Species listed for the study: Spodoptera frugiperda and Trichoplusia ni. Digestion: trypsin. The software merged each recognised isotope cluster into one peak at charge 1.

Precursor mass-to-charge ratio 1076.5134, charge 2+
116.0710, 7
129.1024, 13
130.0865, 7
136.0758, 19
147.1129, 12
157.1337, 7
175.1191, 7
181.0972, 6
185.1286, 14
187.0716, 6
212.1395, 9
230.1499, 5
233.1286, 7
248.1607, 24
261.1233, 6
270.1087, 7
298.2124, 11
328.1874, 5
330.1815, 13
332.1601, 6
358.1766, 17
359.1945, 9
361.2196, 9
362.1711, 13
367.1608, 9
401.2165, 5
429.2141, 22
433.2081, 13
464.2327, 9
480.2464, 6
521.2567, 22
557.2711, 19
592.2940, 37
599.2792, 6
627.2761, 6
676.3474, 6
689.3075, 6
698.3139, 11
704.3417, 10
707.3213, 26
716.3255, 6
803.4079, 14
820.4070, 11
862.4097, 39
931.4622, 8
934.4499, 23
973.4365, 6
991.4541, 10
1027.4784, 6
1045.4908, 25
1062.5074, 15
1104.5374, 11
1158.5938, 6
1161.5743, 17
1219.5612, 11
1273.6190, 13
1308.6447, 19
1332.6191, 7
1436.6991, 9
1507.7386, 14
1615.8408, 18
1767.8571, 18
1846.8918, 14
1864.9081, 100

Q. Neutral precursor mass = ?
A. It is 2151.012 Da, since (m/z − 1.00728) × 2 gives that value.

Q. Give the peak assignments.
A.
147.1129 y1
248.1607 y2
464.2327 y4
521.2567 y5
592.2940 y6
707.3213 y7
820.4070 y8
934.4499 y9
1062.5074 y10
1161.5743 y11
1308.6447 y12
1436.6991 y13
1507.7386 y14
1767.8571 y16
1864.9081 y17
187.0716 b2
716.3255 b7
991.4541 b9
1332.6191 b12
129.1024 y1-H2O
130.0865 y1-NH3
230.1499 y2-H2O
359.1945 y3-H2O
689.3075 y7-H2O
1846.8918 y17-H2O
270.1087 b3-H2O
367.1608 b4-H2O
627.2761 b6-H2O
698.3139 b7-H2O
973.4365 b9-H2O
233.1286 int. PY-CO
261.1233 int. PY
332.1601 int. PYA
358.1766 int. PPY
429.2141 int. PPYA
557.2711 int. PPYAQ
704.3417 int. PPYAQF
136.0758 imm. Y

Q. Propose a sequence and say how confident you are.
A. EGTPPYAQFVQNIDAGSETK (99%)

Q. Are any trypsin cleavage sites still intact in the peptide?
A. None.

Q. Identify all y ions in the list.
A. y1, y2, y4, y5, y6, y7, y8, y9, y10, y11, y12, y13, y14, y16 and y17.

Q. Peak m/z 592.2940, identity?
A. That peak, m/z 592.2940, is y6: the last 6 residues (AGSETK), charge 1+.